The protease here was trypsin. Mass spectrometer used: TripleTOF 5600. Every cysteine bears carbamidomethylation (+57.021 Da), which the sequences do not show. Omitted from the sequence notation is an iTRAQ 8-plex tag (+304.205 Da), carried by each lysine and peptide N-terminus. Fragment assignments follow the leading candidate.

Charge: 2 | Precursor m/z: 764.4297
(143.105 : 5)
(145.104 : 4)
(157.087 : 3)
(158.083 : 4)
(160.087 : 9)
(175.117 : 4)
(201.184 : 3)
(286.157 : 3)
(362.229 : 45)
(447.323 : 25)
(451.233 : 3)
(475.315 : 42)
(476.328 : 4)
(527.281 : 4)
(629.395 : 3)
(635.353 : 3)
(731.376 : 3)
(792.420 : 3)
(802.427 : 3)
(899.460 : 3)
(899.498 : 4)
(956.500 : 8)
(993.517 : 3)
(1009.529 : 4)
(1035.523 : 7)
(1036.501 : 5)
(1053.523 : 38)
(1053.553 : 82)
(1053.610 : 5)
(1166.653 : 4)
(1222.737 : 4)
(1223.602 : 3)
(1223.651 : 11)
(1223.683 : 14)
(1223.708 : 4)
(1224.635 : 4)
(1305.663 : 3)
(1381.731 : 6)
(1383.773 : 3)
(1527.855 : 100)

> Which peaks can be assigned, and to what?
175.117 (y1), 731.376 (y9), 802.427 (y10), 899.460 (y11), 956.500 (y12), 1053.553 (y13), 527.281 (y13++), 362.229 (b1), 475.315 (b2), 629.395 (b4), 1053.610 (b10), 1035.523 (y13-H2O), 1036.501 (y13-NH3), 447.323 (a2), 1527.855 (parent), 451.233 (PGPAGA internal)

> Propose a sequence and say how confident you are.
GIPGPAGAAGATGAR
Reliability: almost certain